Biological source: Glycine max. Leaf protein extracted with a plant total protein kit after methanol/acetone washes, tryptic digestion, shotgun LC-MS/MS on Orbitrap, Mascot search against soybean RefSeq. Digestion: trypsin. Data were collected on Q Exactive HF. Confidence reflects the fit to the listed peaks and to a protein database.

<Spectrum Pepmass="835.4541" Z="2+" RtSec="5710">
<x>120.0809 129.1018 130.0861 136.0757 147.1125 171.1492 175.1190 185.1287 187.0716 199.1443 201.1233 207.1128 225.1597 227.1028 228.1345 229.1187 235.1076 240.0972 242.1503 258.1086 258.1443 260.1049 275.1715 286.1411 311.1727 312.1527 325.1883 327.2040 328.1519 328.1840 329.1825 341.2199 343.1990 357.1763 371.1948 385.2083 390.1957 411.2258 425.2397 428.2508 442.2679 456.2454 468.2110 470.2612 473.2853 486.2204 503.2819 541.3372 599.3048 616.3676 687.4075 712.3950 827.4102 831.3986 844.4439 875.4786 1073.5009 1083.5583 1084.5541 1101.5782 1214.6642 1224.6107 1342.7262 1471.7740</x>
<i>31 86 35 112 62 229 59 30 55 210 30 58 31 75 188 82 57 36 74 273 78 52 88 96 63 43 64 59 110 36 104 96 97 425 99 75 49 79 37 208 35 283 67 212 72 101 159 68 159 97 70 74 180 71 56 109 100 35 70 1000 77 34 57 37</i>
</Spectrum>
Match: VVEGAIPETSALLDQK [0.99]
Mods: none
Formula: C73H124N18O26
Precursor error: +0.1 ppm
Backbone bonds with an ion: 12 of 15
Residues whose order the peaks leave open: P7-E8, T9-S10
Fragment matches:
- y(1)-18, 129.1018
- y(1)-17, 130.0861
- y(1), 147.1125
- a(2), 171.1492
- internal-AI, 185.1287
- internal-EG, 187.0716
- b(2), 199.1443
- internal-VE-28, 201.1233
- internal-PE, 227.1028
- internal-VE, 229.1187
- internal-EGA-18, 240.0972
- internal-GAI, 242.1503
- internal-EGA, 258.1086
- y(2)-17, 258.1443
- y(2), 275.1715
- internal-VEG, 286.1411
- internal-PET, 328.1519
- b(3), 328.1840
- internal-LDQ, 357.1763
- internal-EGAI, 371.1948
- b(4), 385.2083
- y(3), 390.1957
- internal-AIPE, 411.2258
- a(5), 428.2508
- b(5), 456.2454
- internal-LLDQ, 470.2612
- internal-PETSA, 486.2204
- y(4), 503.2819
- internal-PETSAL, 599.3048
- y(5), 616.3676
- y(6), 687.4075
- y(8), 875.4786
- y(10)-18, 1083.5583
- y(10)-17, 1084.5541
- y(10), 1101.5782
- y(11), 1214.6642
- y(13), 1342.7262
- y(14), 1471.7740